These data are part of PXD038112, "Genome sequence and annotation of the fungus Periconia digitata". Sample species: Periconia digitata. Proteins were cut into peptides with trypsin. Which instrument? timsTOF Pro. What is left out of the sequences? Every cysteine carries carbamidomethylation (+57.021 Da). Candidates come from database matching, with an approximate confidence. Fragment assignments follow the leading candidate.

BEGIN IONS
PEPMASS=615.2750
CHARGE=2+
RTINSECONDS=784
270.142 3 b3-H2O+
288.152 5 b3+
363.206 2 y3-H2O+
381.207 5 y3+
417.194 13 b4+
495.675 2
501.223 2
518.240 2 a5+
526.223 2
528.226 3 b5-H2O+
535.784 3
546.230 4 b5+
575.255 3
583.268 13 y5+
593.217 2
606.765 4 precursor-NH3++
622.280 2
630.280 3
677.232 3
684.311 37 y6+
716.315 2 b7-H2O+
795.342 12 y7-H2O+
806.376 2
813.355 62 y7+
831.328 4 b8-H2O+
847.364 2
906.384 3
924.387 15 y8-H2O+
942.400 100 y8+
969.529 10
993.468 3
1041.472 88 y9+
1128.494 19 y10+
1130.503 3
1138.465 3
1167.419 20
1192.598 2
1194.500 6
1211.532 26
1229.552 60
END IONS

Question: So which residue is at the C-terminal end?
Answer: It is lysine (K).

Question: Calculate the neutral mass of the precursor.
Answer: Using (m/z − 1.00728) × 2, the mass is 1228.535 Da.

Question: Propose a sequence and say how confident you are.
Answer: TSVEETSDSFK, probability 99%

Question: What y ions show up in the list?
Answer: y3, y5, y6, y7, y8, y9 and y10.